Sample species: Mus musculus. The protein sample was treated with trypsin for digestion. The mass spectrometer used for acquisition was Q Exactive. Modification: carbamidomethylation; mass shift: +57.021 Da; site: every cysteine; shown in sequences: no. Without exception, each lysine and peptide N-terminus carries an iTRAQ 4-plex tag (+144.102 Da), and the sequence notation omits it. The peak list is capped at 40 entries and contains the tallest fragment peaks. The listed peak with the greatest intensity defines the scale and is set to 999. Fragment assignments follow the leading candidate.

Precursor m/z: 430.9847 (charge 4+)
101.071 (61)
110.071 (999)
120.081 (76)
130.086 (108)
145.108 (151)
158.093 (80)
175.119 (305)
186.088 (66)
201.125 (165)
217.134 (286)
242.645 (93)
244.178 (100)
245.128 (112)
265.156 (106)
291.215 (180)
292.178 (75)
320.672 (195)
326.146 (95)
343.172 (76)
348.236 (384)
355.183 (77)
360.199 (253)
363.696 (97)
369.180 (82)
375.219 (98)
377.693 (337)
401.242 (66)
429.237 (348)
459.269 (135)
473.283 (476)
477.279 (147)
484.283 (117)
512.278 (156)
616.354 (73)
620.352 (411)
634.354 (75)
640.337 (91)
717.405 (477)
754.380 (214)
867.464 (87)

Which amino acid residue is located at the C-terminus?
Arginine, symbol R.

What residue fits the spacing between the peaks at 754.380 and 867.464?
The step is 113.084; leucine or isoleucine (L/I) has residue mass 113.084 and matches it.

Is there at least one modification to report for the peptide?
Modifications to report: none.

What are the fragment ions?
[(175.119, "y(1) +R"), (360.199, "y(3) +GQ"), (473.283, "y(4) +L"), (620.352, "y(5) +F"), (717.405, "y(6) +P"), (484.283, "y(8)++ +IH"), (244.178, "b(1) +V"), (375.219, "b(2) +M"), (512.278, "b(3) +H"), (640.337, "b(4) +Q"), (320.672, "b(4)++"), (754.380, "b(5) +N"), (377.693, "b(5)++"), (867.464, "b(6) +I"), (158.093, "y(1)-NH3"), (343.172, "y(3)-NH3"), (369.180, "b(5)-NH3++"), (186.088, "internal GQ"), (217.134, "internal PF-CO"), (245.128, "internal PF"), (101.071, "immonium Q"), (110.071, "immonium H"), (120.081, "immonium F"), (145.108, "cleaved tag")]

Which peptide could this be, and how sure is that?
VMHQNIHPFLGQR (99%)

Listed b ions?
b1, b2, b3, b4, b5 and b6.

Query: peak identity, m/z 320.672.
That's b(4)++ at m/z 320.672, in other words the first 4 residues (VMHQ), charge 2+.